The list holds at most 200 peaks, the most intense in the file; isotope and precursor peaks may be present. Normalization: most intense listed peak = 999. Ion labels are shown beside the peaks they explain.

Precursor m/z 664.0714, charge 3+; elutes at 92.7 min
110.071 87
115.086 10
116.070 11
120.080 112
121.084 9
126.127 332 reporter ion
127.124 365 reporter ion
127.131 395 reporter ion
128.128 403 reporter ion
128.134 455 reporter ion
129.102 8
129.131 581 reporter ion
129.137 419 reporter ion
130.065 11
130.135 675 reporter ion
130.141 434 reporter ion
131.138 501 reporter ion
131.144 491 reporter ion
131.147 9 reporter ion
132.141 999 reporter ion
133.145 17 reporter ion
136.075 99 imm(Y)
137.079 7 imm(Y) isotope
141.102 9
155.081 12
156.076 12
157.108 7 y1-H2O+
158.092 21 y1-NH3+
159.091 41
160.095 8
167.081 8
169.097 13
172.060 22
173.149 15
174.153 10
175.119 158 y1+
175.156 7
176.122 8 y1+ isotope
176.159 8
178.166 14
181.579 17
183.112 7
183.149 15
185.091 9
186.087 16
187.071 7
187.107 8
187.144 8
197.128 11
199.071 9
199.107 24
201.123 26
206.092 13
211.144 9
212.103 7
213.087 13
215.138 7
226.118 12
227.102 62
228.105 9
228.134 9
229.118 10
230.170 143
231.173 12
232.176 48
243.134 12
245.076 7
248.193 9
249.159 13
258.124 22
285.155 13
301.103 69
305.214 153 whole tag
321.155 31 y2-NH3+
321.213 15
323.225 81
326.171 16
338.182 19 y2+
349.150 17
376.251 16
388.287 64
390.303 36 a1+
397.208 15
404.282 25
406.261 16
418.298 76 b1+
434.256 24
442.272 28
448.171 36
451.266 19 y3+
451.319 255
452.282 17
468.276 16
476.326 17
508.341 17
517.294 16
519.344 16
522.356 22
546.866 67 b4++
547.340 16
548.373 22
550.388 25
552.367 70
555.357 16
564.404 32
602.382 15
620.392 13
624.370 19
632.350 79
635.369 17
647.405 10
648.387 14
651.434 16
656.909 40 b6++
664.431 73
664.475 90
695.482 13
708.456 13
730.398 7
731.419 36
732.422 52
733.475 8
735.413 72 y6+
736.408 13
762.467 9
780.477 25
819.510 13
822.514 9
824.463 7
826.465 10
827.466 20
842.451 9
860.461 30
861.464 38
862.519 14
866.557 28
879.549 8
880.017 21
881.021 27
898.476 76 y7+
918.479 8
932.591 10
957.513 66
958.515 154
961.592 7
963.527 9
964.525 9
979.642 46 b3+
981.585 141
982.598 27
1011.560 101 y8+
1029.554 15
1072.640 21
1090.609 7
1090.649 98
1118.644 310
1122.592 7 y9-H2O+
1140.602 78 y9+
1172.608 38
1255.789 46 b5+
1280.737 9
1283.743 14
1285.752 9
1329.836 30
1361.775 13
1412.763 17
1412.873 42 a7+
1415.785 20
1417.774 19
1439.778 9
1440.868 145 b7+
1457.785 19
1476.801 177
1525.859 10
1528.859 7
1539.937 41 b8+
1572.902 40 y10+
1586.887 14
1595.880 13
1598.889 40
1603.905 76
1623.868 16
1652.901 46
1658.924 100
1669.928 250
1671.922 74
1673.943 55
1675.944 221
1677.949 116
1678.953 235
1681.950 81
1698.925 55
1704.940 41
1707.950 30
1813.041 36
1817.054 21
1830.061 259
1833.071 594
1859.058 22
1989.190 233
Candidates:
* (+304.21)-LK(+304.21)ELYGQVLYR | high
Mods: a TMTpro tag on the N-terminus and a TMTpro tag on K2
Calculated mass: 1989.1908 Da
Cleavages seen: 10 of 10
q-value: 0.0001
Source protein: Signal recognition particle subunit SRP72 (Srp72, F8VQC1)
Protein's organism: Mus musculus
Precursor neutral mass: 1989.192 Da
Residues the ladder does not order: none

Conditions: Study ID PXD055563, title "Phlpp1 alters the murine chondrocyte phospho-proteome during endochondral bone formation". The sample was taken from Mus musculus. Sample details: material: chondrocytes; extract: total protein (unenriched); fraction: 10. The proteins had been digested by trypsin. The mass spectrometer was Orbitrap Fusion Lumos.